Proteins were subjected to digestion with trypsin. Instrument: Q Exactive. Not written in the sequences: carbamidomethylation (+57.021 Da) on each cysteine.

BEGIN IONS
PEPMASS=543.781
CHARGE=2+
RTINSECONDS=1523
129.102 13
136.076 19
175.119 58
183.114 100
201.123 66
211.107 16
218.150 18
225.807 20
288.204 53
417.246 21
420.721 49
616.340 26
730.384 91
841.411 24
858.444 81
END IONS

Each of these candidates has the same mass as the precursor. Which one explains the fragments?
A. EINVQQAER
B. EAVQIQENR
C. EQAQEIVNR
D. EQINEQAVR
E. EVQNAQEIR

Answer: E, EVQNAQEIR.

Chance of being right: 99%
Fragment annotation: 175.119 [y(1)], 201.123 [a(2)], 211.107 [b(2)-H2O], 288.204 [y(2)], 417.246 [y(3)], 420.721 [y(7)-H2O(2+)], 616.340 [y(5)], 730.384 [y(6)], 841.411 [y(7)-NH3], 858.444 [y(7)]